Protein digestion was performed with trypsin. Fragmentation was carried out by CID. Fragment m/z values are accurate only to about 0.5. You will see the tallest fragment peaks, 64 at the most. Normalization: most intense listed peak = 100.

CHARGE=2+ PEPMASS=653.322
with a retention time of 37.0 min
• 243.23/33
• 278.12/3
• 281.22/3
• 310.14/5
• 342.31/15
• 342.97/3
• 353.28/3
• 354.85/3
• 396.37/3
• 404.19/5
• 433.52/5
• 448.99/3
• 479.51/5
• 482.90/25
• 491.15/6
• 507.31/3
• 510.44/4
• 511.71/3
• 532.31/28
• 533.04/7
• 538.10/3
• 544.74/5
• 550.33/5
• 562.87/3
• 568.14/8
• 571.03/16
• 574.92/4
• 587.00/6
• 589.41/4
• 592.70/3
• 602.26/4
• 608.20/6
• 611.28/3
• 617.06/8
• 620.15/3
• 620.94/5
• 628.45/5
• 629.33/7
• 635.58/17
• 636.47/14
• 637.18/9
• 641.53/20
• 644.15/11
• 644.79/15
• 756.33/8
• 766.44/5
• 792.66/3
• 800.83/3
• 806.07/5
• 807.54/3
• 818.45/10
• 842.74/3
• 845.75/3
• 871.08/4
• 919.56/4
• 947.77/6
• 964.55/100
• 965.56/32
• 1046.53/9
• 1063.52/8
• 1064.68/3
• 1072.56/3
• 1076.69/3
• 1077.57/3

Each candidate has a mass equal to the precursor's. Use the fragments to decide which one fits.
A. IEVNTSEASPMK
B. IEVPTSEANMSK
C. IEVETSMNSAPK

Chosen: B (IEVPTSEANMSK). Matched b and y ions: 9 for A, 11 for B and 6 for C.

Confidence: almost certain, 99%
Peak assignments: 243.23 b2+; 342.31 b3+; 482.90 y9++; 532.31 y5-H2O+ or y10++; 550.33 y5+; 644.15 precursor-H2O++; 766.44 y7+; 964.55 y9+; 965.56 y9+ isotope; 1046.53 y10-NH3+; 1063.52 y10+; 1064.68 y10+ isotope; 1072.56 b10+